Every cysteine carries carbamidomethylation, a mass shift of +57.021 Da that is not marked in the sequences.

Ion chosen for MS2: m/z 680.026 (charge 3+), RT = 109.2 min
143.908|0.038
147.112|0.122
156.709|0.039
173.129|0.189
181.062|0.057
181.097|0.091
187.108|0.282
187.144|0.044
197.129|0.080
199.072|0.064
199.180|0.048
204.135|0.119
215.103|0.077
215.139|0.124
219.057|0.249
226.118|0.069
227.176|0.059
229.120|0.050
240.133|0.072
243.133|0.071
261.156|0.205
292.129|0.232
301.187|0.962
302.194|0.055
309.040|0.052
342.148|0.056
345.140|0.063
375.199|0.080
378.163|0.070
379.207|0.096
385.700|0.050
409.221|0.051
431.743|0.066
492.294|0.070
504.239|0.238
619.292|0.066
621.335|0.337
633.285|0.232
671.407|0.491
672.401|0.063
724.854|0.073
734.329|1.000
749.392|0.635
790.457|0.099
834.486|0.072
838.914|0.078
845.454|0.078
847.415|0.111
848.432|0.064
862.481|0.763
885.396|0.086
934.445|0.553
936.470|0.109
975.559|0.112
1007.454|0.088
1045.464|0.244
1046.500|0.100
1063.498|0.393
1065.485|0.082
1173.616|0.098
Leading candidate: IQHLEQLLESITENENK
Assignment confidence: high
Modified residues: none | Molecular formula: C87H144N24O32 | Calculated monoisotopic mass: 2037.0378 Da | Backbone bonds with an ion: 13 of 16 | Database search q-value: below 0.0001 | Protein: Nesprin-2 (Syne2, Q6ZWQ0) | Location: 5148-5164 | Species: Mus musculus
Fragment assignments:
mz,ion
147.112,y1
261.156,y2
504.239,y4
633.285,y5
734.329,y6
847.415,y7
934.445,y8
1063.498,y9
379.207,b3
492.294,b4
621.335,b5
749.392,b6
375.199,b6 2+
862.481,b7
431.743,b7 2+
975.559,b8
1045.464,y9-H2O
845.454,b7-NH3
1173.616,b10-H2O
834.486,a7
187.144,IT-CO internal
197.129,IT-H2O internal
199.180,LL-CO internal
215.139,IT internal
227.176,LL internal
243.133,LE internal
345.140,TEN internal

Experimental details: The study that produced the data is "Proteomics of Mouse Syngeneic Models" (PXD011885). The sample material stems from Mus musculus. Ten commonly used mouse syngeneic tumor models were characterised by proteomics, alongside genomics and transcriptomics, to compare them with human tumors for immuno-oncology model selection. Cells grown in vitro and tumors grown in immunocompetent strain-matched mice were split into membrane-enriched and soluble fractions. These runs are membrane fractions, one per model. Sample details: strain: LLCsr; tumor type: lung cancer; extract: membrane-enriched fraction. The proteins were cleaved with trypsin. Spectra from Q Exactive, fragmentation method HCD.